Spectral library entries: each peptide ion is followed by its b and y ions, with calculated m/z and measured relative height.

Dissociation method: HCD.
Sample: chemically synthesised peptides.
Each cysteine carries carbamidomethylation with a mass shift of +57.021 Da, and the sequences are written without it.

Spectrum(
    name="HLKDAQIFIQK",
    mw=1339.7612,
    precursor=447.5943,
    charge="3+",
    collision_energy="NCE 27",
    mass=[648.408, 477.264, 147.113, 388.737, 776.466, 693.368, 388.255, 403.730, 275.171, 602.358, 347.188, 533.806, 565.309, 251.150, 953.520, 494.272, 806.452, 268.166, 597.835, 283.158, 1066.604],
    intensity=[100, 97, 95, 80, 76, 66, 55, 41, 41, 36, 32, 32, 31, 30, 29, 25, 25, 21, 16, 15, 14],
    ann=["y5", "b8(2+)", "y1", "y6(2+)", "y6", "b6", "y3", "b7(2+)", "y2", "y10(2+)", "b6(2+)", "b9(2+)", "b5", "b2", "b8", "b4", "b7", "y4(2+)", "b10(2+)", "b5(2+)", "b9"]
)

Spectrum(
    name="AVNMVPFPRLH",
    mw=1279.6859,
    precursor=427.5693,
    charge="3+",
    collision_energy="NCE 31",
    mass=[766.436, 522.315, 383.722, 171.113, 156.077, 865.504, 669.383, 285.156, 433.256, 261.661, 335.195, 416.196, 425.262, 269.161, 515.265],
    intensity=[100, 34, 29, 16, 14, 7, 7, 6, 3, 2, 2, 1, 1, 1, 1],
    ann=["y6", "y4", "y6(2+)", "b2", "y1", "y7", "y5", "b3", "y7(2+)", "y4(2+)", "y5(2+)", "b4", "y3", "y2", "b5"]
)

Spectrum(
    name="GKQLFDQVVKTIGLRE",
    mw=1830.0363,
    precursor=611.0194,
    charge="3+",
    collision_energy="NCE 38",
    mass=[688.399, 816.494, 186.124, 915.562, 474.267, 587.351, 314.182, 1014.631, 702.896, 629.362, 759.438, 1257.716, 571.848, 1142.689, 408.751, 1404.785, 427.266, 304.162, 417.246, 574.335, 148.060, 823.467, 507.819, 345.184, 294.179],
    intensity=[100, 80, 77, 69, 50, 37, 35, 22, 21, 15, 15, 13, 11, 11, 11, 10, 10, 7, 6, 5, 4, 4, 2, 2, 1],
    ann=["y6", "y7", "b2", "y8", "y4", "y5", "b3", "y9", "y12(2+)", "y11(2+)", "y13(2+)", "y11", "y10(2+)", "y10", "y7(2+)", "y12", "b4", "y2", "y3", "b5", "y1", "y14(2+)", "y9(2+)", "b6(2+)", "y5(2+)"]
)

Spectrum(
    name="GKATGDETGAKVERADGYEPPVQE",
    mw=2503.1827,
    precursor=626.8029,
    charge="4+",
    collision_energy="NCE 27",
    mass=[678.324, 645.973, 968.456, 710.675, 276.119, 148.060, 743.698, 602.959, 186.124, 1016.982, 903.935, 569.293, 786.384, 793.892, 1115.043, 529.597, 257.161, 358.208, 530.257, 558.288, 888.406, 736.379, 659.299, 508.754, 375.187],
    intensity=[100, 70, 23, 17, 15, 14, 10, 8, 5, 3, 3, 3, 3, 2, 2, 1, 1, 1, 1, 1, 1, 1, 1, 1, 1],
    ann=["b20(3+)", "b19(3+)", "b19(2+)", "b21(3+)", "y2", "y1", "b22(3+)", "b18(3+)", "b2", "b20(2+)", "b18(2+)", "y5", "b23(3+)", "b16(2+)", "b22(2+)", "b16(3+)", "b3", "b4", "b6", "b12(2+)", "b10", "b15(2+)", "b7", "b11(2+)", "y3"]
)

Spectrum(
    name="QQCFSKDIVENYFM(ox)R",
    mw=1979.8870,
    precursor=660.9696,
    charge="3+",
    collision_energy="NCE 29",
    mass=[875.372, 746.329, 974.440, 469.223, 862.892, 632.286, 257.124, 322.154, 1202.551, 894.377, 175.119, 782.877, 1007.461, 709.343, 447.692, 316.647],
    intensity=[100, 64, 47, 44, 44, 37, 16, 14, 8, 8, 8, 8, 6, 6, 5, 4],
    ann=["y6", "y5", "y7", "y3", "y13(2+)", "y4", "b2", "y2", "y9", "b7", "y1", "y12(2+)", "b8", "y11(2+)", "b7(2+)", "y4(2+)"]
)

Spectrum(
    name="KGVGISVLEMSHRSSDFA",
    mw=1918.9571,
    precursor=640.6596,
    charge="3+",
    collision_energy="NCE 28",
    mass=[896.438, 842.428, 906.406, 883.525, 818.393, 819.374, 1037.447, 237.123, 754.482, 733.341, 519.227, 682.315, 867.928, 410.191, 697.882, 542.330, 915.962, 1166.490, 453.707, 455.298, 583.748, 285.192, 442.266, 1279.574, 619.832, 1014.565, 377.745, 789.883, 186.124, 1101.597, 784.914, 689.825, 741.398, 342.214, 507.786],
    intensity=[100, 96, 48, 47, 46, 45, 32, 30, 25, 23, 22, 22, 21, 19, 18, 17, 17, 17, 16, 15, 13, 12, 8, 8, 8, 7, 7, 7, 6, 5, 5, 4, 4, 3, 3],
    ann=["y17(2+)", "b16(2+)", "y8", "b9", "y15(2+)", "y7", "y9", "y2", "b8", "y13(2+)", "y9(2+)", "y6", "y16(2+)", "y7(2+)", "b13(2+)", "b6", "b17(2+)", "y10", "y8(2+)", "b5", "y10(2+)", "b3", "b9(2+)", "y11", "b12(2+)", "b10", "b8(2+)", "y14(2+)", "b2", "b11", "b15(2+)", "y12(2+)", "b14(2+)", "b4", "b10(2+)"]
)

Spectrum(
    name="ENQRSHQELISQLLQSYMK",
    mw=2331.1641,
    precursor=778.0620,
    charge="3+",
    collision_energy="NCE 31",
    mass=[505.226, 561.768, 1097.566, 769.391, 440.705, 752.343, 618.310, 782.397, 882.475, 528.249, 528.253, 147.113, 1210.650, 725.855, 656.307, 1010.534, 880.402, 661.826, 1235.613, 838.939, 1122.529, 615.284, 376.675, 1009.445, 385.199, 278.153],
    intensity=[100, 87, 44, 30, 29, 22, 22, 19, 19, 18, 18, 17, 16, 15, 12, 10, 9, 5, 5, 4, 4, 4, 4, 4, 4, 3],
    ann=["b8(2+)", "b9(2+)", "y9", "y6", "b7(2+)", "b6", "b10(2+)", "b13(2+)", "y7", "y4", "b4", "y1", "y10", "b12(2+)", "y5", "y8", "b7", "b11(2+)", "b10", "b14(2+)", "b9", "b5", "b6(2+)", "b8", "y6(2+)", "y2"]
)

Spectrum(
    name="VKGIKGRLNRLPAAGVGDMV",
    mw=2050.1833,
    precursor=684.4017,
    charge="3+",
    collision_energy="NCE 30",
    mass=[902.039, 912.517, 967.559, 118.086, 249.127, 816.015, 844.526, 766.481, 228.171, 827.464, 976.565, 763.417, 884.007, 737.970, 561.865, 702.452, 543.292],
    intensity=[100, 41, 22, 11, 11, 8, 8, 5, 5, 4, 4, 3, 3, 2, 2, 1, 1],
    ann=["b18(2+)", "y18(2+)", "b19(2+)", "y1", "y2", "b16(2+)", "b17(2+)", "b15(2+)", "b2", "y16(2+)", "y19(2+)", "y15(2+)", "y17(2+)", "b14(2+)", "b10(2+)", "b13(2+)", "y11(2+)"]
)

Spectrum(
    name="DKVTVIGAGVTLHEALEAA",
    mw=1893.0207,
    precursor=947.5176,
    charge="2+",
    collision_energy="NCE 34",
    mass=[343.198, 244.129, 543.314, 740.357, 444.245, 656.398, 1238.638, 746.412, 710.893, 954.489, 1110.579, 646.372, 1351.722, 784.456, 867.475, 161.092],
    intensity=[100, 85, 47, 46, 44, 28, 28, 24, 19, 17, 16, 15, 15, 13, 13, 10],
    ann=["b3", "b2", "b5", "y7", "b4", "b6", "y13", "b15(2+)", "b14(2+)", "y9", "y11", "b13(2+)", "y14", "b8", "b17(2+)", "y2"]
)

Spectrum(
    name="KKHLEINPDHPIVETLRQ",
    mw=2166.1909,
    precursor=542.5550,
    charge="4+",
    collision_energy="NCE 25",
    mass=[538.298, 478.282, 606.828, 474.933, 652.852, 745.420, 432.259, 375.237, 709.873, 646.352, 507.956, 318.695, 517.309, 766.415, 637.674, 147.076, 550.970, 129.102, 257.197, 546.812, 636.383, 511.279, 955.557, 435.570, 680.373, 404.888, 416.262, 437.239, 711.896, 394.256, 473.584, 254.174, 674.381, 858.504, 830.936, 591.988, 373.214, 761.430, 507.340, 749.467, 604.325, 303.178, 655.354, 1075.589, 825.952, 863.510, 584.653, 323.680, 259.158, 197.632],
    intensity=[100, 38, 34, 24, 24, 24, 15, 12, 12, 11, 10, 8, 8, 7, 6, 5, 5, 4, 4, 4, 4, 4, 4, 4, 3, 3, 3, 2, 2, 2, 2, 1, 1, 1, 1, 1, 1, 1, 1, 1, 1, 1, 1, 1, 1, 1, 1, 1, 1, 1],
    ann=["b9(2+)", "y8(2+)", "b10(2+)", "b12(3+)", "y11(2+)", "y6", "b7(2+)", "b6(2+)", "y12(2+)", "y5", "b13(3+)", "b5(2+)", "y4", "y13(2+)", "y16(3+)", "y1", "b14(3+)", "b2(2+)", "b2", "y9(2+)", "b5", "y13(3+)", "y8", "y11(3+)", "y17(3+)", "b10(3+)", "y3", "b11(3+)", "b12(2+)", "b3", "y12(3+)", "b4(2+)", "b17(3+)", "y7", "y14(2+)", "y15(3+)", "y6(2+)", "b13(2+)", "b4", "b6", "y10(2+)", "y2", "b11(2+)", "b9", "b14(2+)", "b7", "b15(3+)", "y5(2+)", "y4(2+)", "b3(2+)"]
)

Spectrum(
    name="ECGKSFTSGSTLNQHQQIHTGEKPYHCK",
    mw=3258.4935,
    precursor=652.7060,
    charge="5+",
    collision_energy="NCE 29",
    mass=[817.393, 788.382, 769.375, 706.681, 668.987, 740.364, 704.318, 307.143, 588.286, 813.396, 851.075, 1002.977, 1119.525, 749.367, 628.796, 881.926, 560.266, 352.663, 444.202, 290.081, 147.113],
    intensity=[100, 73, 54, 41, 41, 38, 31, 30, 30, 19, 18, 17, 17, 15, 14, 13, 13, 10, 9, 9, 8],
    ann=["y21(3+)", "y20(3+)", "y19(3+)", "y17(3+)", "y16(3+)", "y18(3+)", "y5", "y2", "y14(3+)", "y13(2+)", "y22(3+)", "y16(2+)", "y9", "y12(2+)", "y10(2+)", "y14(2+)", "y9(2+)", "y5(2+)", "y3", "b2", "y1"]
)

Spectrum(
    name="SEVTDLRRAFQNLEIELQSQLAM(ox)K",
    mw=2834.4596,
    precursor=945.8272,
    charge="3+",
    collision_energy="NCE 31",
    mass=[951.489, 1179.606, 294.148, 1008.031, 830.426, 1271.667, 1072.061, 365.185, 830.932, 147.113, 1115.577, 886.968, 1236.148, 217.082, 478.269, 709.363, 765.905, 934.503, 693.360, 316.150, 1063.545, 709.882, 821.419, 588.312, 652.341, 1345.184, 606.328, 801.410, 957.511, 1305.672, 1176.629, 766.903, 417.198, 532.225, 588.818, 347.184, 514.778, 1018.036, 1303.675],
    intensity=[100, 58, 52, 47, 42, 39, 39, 33, 33, 32, 23, 22, 22, 19, 12, 10, 9, 7, 6, 6, 6, 5, 4, 4, 3, 3, 3, 3, 3, 3, 3, 2, 2, 2, 2, 2, 1, 1, 1],
    ann=["b16(2+)", "b20(2+)", "y2", "b17(2+)", "b14(2+)", "b22(2+)", "b18(2+)", "y3", "y14(2+)", "y1", "b19(2+)", "b15(2+)", "b21(2+)", "b2", "y4", "b12(2+)", "b13(2+)", "y8", "y6", "b3", "y9", "y12(2+)", "y7", "b10(2+)", "b11(2+)", "b23(2+)", "y5", "b7", "b8", "y11", "y10", "y13(2+)", "b4", "b5", "y10(2+)", "y6(2+)", "b9(2+)", "y17(2+)", "b11"]
)

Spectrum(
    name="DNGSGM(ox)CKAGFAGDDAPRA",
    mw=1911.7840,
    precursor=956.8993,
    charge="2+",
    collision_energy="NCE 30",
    mass=[414.246, 1047.485, 976.448, 529.273, 772.358, 899.386, 701.321, 842.364, 343.209, 770.338, 1175.580, 912.375, 937.350, 1335.611, 1499.553, 668.309, 919.427, 524.246, 644.300],
    intensity=[100, 67, 60, 54, 34, 31, 25, 23, 23, 21, 13, 12, 11, 10, 10, 8, 8, 6, 6],
    ann=["y4", "y11", "y10", "y5", "y8", "y18(2+)", "y7", "y17(2+)", "y3", "y15(2+)", "y12", "b18(2+)", "b9", "y13", "b15", "y13(2+)", "y9", "y11(2+)", "y6"]
)